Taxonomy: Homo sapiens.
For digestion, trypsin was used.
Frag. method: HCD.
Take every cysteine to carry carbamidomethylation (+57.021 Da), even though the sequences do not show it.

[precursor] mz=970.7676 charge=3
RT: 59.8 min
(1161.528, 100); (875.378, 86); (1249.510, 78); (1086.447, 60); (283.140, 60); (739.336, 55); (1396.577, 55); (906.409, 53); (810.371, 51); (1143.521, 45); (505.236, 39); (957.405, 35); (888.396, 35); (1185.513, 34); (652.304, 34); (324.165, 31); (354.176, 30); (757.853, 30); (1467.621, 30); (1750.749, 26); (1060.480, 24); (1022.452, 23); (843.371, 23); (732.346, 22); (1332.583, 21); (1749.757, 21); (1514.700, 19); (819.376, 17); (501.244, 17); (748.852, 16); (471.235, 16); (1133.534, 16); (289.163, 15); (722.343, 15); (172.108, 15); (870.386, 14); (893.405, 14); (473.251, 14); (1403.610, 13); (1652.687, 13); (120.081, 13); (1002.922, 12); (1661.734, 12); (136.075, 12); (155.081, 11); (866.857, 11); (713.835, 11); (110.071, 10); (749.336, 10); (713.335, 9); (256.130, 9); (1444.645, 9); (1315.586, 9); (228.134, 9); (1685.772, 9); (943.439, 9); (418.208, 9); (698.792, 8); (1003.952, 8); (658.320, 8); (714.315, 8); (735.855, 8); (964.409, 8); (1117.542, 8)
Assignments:
* 110.071 = imm. H
* 120.081 = imm. F
* 136.075 = imm. Y
* 155.081 = internal PG
* 256.130 = internal PGT
* 283.140 = internal PGQ
* 289.163 = y2
* 324.165 = b3
* 354.176 = internal PGQA
* 418.208 = y3
* 471.235 = b4
* 501.244 = internal PGQAF
* 505.236 = y4
* 652.304 = y5
* 698.792 = y11 2+
* 713.335 = b15-H2O 2+
* 713.835 = b15-H2O 2+ isotope
* 722.343 = b15 2+
* 732.346 = b7
* 739.336 = y6
* 748.852 = b16-H2O 2+
* 749.336 = b16-NH3 2+
* 757.853 = b16 2+
* 810.371 = y7
* 819.376 = b8
* 866.857 = y15-NH3 2+
* 875.378 = y15 2+
* 888.396 = b9-H2O
* 893.405 = y8-CH4SO
* 906.409 = b9
* 957.405 = y8
* 1022.452 = y9-CH4SO
* 1060.480 = b11
* 1086.447 = y9
* 1133.534 = a12
* 1143.521 = b12-H2O
* 1161.528 = b12
* 1185.513 = y10-CH4SO
* 1249.510 = y10
* 1315.586 = b14
* 1332.583 = y11-CH4SO
* 1396.577 = y11
* 1403.610 = y26-NH3 2+
* 1467.621 = y12
* 1514.700 = b16
* 1652.687 = y14
* 1749.757 = y15
* 1750.749 = y15 isotope
Rank 1: SVHFGGFSSPGTPGQAFYEM(+15.99)ASFSENR 0.99
Mods: oxidation on M20
Calculated mass: 2909.2715 Da
Error: +3.2 ppm
Backbone bonds with an ion: 20 of 26
Precursor neutral mass: 2909.281 Da
Order taken from the database: S1-H3, G5-F7, P10-G11, N26-R27